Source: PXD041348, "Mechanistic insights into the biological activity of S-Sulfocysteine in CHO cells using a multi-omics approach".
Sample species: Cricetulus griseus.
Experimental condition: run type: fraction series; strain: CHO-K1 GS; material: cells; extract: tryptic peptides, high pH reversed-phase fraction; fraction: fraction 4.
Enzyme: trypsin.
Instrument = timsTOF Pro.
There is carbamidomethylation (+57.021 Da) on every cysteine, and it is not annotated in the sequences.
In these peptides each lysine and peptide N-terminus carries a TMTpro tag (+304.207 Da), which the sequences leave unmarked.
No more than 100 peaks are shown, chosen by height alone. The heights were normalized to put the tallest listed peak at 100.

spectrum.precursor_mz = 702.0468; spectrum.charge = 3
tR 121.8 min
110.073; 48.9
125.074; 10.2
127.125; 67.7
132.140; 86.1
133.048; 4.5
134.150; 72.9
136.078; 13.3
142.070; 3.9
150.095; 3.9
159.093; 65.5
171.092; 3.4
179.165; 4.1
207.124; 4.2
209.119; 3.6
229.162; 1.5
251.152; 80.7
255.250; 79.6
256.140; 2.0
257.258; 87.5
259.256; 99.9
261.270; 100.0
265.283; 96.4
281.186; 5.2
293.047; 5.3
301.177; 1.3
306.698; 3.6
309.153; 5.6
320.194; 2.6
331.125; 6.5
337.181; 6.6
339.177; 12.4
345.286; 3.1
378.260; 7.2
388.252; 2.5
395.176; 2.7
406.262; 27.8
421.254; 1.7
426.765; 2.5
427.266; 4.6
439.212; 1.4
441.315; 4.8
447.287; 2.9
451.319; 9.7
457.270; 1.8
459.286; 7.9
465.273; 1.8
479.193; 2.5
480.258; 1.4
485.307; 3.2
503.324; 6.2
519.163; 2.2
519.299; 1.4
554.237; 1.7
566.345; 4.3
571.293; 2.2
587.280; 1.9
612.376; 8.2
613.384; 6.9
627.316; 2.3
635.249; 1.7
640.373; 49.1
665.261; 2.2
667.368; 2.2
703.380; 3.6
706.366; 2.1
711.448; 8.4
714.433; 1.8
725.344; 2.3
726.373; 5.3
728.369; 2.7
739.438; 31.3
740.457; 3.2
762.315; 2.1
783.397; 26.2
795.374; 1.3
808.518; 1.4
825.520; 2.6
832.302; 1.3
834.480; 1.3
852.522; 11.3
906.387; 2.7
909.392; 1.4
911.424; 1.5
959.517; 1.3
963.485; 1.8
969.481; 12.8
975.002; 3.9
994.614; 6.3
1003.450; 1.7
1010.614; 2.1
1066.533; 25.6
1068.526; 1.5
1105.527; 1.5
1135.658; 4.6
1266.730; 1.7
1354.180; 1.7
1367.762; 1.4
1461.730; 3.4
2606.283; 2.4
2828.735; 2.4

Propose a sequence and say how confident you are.
#1 TPHVLWPWGCDK, 99%

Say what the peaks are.
y1 at 451.319 | y2 at 566.345 | y3 at 726.373 | y4 at 783.397 | y5 at 969.481 | y6 at 1066.533 | b1 at 406.262 | b3 at 640.373 | b4 at 739.438 | b5 at 852.522 | b5++ at 426.765 | b7 at 1135.658 | b2-H2O at 485.307 | a3 at 612.376 | a4 at 711.448 | internal WGCD at 519.163 | Imm-H at 110.073 | Imm-W at 159.093 | reporter at 127.125 | reporter at 132.140 | reporter at 134.150

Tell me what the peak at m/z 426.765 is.
m/z 426.765 = b5++; the first 5 residues (TPHVL), charge 2+.